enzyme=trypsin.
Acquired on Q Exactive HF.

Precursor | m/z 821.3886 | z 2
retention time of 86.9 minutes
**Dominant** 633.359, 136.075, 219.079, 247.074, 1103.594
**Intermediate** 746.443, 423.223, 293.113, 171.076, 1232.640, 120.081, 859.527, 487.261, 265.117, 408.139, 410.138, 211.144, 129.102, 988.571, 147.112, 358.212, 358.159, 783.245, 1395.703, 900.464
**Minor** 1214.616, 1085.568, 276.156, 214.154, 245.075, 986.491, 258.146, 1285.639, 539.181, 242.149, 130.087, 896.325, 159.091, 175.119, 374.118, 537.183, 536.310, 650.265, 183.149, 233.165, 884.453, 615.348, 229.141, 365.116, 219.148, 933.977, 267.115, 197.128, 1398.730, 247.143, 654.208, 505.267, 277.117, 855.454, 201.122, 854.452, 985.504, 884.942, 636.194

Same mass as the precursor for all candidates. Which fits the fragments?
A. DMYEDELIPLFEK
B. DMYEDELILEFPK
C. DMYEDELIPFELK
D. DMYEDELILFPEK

A, which is DMYEDELIPLFEK.

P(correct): 99%
Peak labels: y5 633.359 | imm(Y) 136.075 | a2 219.079 | b2 247.074 | y9 1103.594 | y6 746.443 | y3 423.223 | int YE 293.113 | y10 1232.640 | imm(F) 120.081 | y7 859.527 | int YE-CO 265.117 | int YED 408.139 | b3 410.138 | int IP 211.144 | y1-H2O 129.102 | y8 988.571 | y1 147.112 | int PLF 358.212 | int DEL 358.159 | b6 783.245 | y11 1395.703 | y10-H2O 1214.616 | y2 276.156 | int ED 245.075 | y2-H2O 258.146 | b4 539.181 | y1-NH3 130.087 | b7 896.325 | int EDE 374.118 | int YEDE 537.183 | y4 536.310 | int IP-CO 183.149 | y5-H2O 615.348 | b5 654.208 | int FE 277.117 | b5-H2O 636.194